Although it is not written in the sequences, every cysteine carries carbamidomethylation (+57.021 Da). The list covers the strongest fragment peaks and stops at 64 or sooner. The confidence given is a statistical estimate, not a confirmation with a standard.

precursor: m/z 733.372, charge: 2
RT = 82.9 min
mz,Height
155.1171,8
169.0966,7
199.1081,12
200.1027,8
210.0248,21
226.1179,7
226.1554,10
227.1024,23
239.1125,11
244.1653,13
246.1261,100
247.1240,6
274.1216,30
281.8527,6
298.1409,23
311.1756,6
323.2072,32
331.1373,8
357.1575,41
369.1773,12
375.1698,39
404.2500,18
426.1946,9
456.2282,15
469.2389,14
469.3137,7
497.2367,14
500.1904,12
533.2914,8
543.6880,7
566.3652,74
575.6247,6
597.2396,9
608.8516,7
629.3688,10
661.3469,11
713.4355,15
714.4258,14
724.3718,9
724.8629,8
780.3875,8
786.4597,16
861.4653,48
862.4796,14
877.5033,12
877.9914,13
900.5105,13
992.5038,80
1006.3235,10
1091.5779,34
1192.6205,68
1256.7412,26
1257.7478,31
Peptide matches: {"CLTVMSLQESGLK": "99%"}
Theoretical neutral mass: 1464.7316 Da
Cleavages seen: 7 of 12
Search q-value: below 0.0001
Neutral mass: 1464.729 Da
Order not fixed by the main ion series: C1-L2, S6-L7, S10-K13
Peak identities:
a2: 246.13
b2: 274.12
b3-H2O: 357.16
b3: 375.17
y4: 404.25
b4-H2O: 456.23
y5: 533.29
y6: 661.35
parent-H2O^2: 724.37
parent-NH3^2: 724.86
y8: 861.47
y9: 992.50
y10: 1091.58
y11: 1192.62

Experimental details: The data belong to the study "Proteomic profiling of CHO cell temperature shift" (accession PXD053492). Organism: Cricetulus griseus. Recorded for this sample: strain: CHO-K1 (monoclonal antibody producing); material: cells; medium: SFM-II; treatment: temperature shift to 31 °C. Protein digestion was performed with trypsin. Mass spectrometer Orbitrap Eclipse, fragmentation HCD.